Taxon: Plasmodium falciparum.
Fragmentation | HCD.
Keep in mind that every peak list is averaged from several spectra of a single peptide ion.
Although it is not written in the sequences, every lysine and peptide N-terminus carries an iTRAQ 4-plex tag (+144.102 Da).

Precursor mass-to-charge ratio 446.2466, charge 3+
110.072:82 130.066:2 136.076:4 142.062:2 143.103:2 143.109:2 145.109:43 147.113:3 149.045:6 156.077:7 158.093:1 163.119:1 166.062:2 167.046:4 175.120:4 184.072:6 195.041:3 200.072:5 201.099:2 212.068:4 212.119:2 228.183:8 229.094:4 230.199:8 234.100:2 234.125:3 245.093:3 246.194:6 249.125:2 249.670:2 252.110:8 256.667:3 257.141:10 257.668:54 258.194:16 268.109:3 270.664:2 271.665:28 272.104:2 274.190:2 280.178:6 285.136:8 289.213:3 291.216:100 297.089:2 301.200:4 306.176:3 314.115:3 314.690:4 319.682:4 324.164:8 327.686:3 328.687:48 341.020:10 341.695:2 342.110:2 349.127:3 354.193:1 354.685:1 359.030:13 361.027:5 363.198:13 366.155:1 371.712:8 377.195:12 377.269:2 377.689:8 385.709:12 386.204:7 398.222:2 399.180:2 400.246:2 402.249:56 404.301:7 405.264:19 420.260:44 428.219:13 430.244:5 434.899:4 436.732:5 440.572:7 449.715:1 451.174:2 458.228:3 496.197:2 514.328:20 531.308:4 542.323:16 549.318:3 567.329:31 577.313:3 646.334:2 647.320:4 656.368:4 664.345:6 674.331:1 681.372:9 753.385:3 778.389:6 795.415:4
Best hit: IFHNNFEK
Chance of being right: 0.99
Chemical formula: C57[13C]6H93N15[15N]2O15
Theoretical neutral mass: 1335.7179 Da
Intensity explained: 67%
Bonds covered: 7 of 7
Order not fixed by the main ion series: none
Fragment assignments: 291.216 (y1), 420.260 (y2), 567.329 (y3), 681.372 (y4), 795.415 (y5), 258.194 (b1), 405.264 (b2), 542.323 (b3), 271.665 (b3(2+)), 656.368 (b4), 328.687 (b4(2+)), 385.709 (b5(2+)), 274.190 (y1-17), 402.249 (y2-18), 549.318 (y3-18), 664.345 (y4-17), 778.389 (y5-17), 458.228 (y6-17(2+)), 319.682 (b4-18(2+)), 753.385 (b5-17), 377.195 (b5-17(2+)), 230.199 (a1), 377.269 (a2), 514.328 (a3), 440.572 (precursor-17(3+)), 201.099 (internal-NN-28), 229.094 (internal-NN), 252.110 (internal-HN), 257.141 (internal-FH-28), 285.136 (internal-FH), 366.155 (internal-HNN), 399.180 (internal-FHN), 110.072 (imm. H), 145.109 (intact tag), 386.204 (b5(2+) isotope)